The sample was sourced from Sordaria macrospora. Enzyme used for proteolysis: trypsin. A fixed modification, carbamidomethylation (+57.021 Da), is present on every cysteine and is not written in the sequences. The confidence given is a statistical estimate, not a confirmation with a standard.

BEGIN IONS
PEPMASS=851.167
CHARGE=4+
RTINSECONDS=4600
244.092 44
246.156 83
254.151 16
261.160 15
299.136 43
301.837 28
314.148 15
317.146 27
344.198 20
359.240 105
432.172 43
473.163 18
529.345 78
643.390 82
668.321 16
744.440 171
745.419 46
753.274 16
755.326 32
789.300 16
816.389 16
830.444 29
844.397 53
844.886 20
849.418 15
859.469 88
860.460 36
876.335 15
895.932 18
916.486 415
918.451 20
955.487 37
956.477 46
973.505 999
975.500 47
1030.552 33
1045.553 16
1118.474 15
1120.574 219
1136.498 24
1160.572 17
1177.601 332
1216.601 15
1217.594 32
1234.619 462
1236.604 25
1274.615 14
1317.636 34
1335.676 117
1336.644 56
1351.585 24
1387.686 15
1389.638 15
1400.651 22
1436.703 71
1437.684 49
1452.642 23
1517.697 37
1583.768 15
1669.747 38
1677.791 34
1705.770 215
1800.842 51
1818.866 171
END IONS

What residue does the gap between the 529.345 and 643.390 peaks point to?
Delta = 114.045; match: asparagine (N) (residue mass 114.043).

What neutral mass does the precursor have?
Mass (neutral) 3400.639 Da, computed as (m/z − 1.00728) × 4.

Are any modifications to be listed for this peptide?
Yes. Modification(s): deamidation on N7.

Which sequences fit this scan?
STQDGGN[+0.9840]GASPHQLTGPVIFTTGGFGGDTNGLLAR (high, 90%)

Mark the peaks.
244.09 internal QD, 246.16 y2, 254.15 internal GPV, 261.16 internal IF, 299.14 b3-H2O, 317.15 b3, 359.24 y3, 432.17 b4, 529.35 y5, 643.39 y6, 744.44 y7, 755.33 b16^2, 789.30 b9, 844.40 b18-H2O^2, 844.89 b18-NH3^2, 859.47 y8, 876.34 b10, 916.49 y9, 955.49 y10-H2O, 956.48 y10-NH3, 973.51 y10, 975.50 y20^2, 1120.57 y11, 1160.57 y12-NH3, 1177.60 y12, 1216.60 y13-H2O, 1217.59 y13-NH3, 1234.62 y13, 1317.64 y14-H2O, 1335.68 y14, 1351.59 b14, 1436.70 y15, 1452.64 b15, 1583.77 y16, 1677.79 a18, 1705.77 b18, 1800.84 b19-H2O, 1818.87 b19

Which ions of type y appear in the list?
y2, y3, y5, y6, y7, y8, y9, y10, y11, y12, y13, y14, y15, y16 and y20.

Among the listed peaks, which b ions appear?
b3, b4, b9, b10, b14, b15, b16, b18 and b19.

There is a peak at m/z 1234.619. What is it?
Ion: y13. m/z: 1234.619. Corresponds to the last 13 residues (GGFGGDTNGLLAR), charge 1+.

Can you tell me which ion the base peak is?
The identity of the m/z 973.505 peak is y10: the last 10 residues (GGDTNGLLAR), charge 1+.